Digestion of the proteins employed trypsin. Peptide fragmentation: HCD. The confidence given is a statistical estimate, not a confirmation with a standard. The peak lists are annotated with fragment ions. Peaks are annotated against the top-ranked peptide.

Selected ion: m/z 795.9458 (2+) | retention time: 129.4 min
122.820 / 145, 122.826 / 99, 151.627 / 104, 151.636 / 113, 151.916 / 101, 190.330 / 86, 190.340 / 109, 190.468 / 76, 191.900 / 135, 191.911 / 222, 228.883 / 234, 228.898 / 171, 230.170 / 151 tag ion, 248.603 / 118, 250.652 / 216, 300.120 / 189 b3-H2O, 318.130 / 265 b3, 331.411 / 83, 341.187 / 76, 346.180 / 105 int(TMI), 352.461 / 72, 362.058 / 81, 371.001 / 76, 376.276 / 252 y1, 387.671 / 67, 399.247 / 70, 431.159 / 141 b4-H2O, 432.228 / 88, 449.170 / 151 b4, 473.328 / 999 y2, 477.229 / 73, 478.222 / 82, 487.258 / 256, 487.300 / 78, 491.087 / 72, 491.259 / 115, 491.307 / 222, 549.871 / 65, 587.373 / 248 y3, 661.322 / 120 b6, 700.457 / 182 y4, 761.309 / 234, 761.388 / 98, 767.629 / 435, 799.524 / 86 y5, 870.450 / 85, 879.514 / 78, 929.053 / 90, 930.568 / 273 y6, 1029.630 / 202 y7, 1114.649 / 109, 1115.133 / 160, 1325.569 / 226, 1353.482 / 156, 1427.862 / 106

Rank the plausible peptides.
TDTMIVMVLNPK[+229.1629]
Match probability: 99%

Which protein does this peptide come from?
Wzr (wzr, Q58Z14), residues 75 to 86 (other genes whose proteins hold it: 2).

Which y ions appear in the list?
y1, y2, y3, y4, y5, y6 and y7.